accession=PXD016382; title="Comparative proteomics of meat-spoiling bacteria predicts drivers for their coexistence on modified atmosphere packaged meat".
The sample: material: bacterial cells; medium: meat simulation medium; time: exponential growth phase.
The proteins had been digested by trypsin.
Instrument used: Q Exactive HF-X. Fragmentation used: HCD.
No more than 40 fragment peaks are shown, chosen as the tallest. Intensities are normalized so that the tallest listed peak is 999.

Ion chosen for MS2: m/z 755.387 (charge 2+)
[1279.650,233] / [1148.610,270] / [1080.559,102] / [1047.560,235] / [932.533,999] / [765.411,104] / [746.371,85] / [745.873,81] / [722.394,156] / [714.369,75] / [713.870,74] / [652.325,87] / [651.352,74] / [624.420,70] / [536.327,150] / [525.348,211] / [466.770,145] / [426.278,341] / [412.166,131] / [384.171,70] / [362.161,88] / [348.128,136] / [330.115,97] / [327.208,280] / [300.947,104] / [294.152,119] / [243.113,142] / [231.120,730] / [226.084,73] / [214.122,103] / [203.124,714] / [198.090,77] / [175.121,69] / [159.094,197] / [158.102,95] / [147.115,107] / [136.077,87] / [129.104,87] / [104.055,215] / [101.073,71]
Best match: MVMTDPIADFLTR 0.99
Mods: none
Theoretical neutral mass: 1508.7367 Da
Share of listed intensity explained: 59%
Cleavages seen: 8 of 12
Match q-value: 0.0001
Order taken from the database: M1-V2, P6-I7, F10-T12
What each peak is: M immonium 104.055, y1 175.121, a2 203.124, b2 231.120, int MTD-H2O 330.115, int MTD 348.128, b3 362.161, y8++ 466.770, y4 536.327, y5 651.352, y6 722.394, y8 932.533, y9 1047.560, y10 1148.610, y11 1279.650